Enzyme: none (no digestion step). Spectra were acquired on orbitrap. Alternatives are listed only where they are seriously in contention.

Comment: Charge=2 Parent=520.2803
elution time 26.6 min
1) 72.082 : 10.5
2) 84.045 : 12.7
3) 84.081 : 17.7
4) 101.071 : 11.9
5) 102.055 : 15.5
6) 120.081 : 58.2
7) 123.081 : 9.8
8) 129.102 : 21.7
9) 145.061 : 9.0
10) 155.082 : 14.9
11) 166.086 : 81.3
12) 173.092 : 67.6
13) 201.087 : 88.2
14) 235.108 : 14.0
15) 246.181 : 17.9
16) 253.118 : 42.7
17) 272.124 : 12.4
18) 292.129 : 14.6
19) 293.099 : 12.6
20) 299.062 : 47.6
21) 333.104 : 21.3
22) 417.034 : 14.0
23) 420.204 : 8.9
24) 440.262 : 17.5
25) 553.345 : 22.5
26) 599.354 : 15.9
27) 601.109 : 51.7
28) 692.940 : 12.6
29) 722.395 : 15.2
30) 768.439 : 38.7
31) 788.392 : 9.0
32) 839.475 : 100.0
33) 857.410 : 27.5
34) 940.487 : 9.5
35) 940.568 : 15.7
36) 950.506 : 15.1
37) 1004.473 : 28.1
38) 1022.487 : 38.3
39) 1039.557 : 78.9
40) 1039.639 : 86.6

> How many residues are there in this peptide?
Residue count: 10.

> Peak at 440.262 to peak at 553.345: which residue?
Subtraction gives 113.083, which matches the residue mass of leucine or isoleucine (L/I) (113.084).

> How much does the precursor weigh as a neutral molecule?
Applying (m/z − 1.00728) × 2 yields 1038.546 Da.

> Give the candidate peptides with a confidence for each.
AEASQLGHKV
Assignment confidence: firm, 99%

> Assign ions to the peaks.
- y2, 246.181
- y4, 440.262
- y5, 553.345
- y7, 768.439
- y8, 839.475
- b2, 201.087
- b3, 272.124
- y9-H2O, 950.506
- a2, 173.092
- prec, 1039.557
- immonium V, 72.082
- immonium E-H2O, 84.045
- immonium K-NH3, 84.081
- immonium Q, 101.071
- immonium E, 102.055

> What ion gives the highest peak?
The ion y8 gives the peak at m/z 839.475; it corresponds to the last 8 residues (ASQLGHKV), charge 1+.

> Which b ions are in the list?
b2 and b3.

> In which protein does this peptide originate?
Talin-1 (TLN1, Q9Y490), residues 1722 to 1731.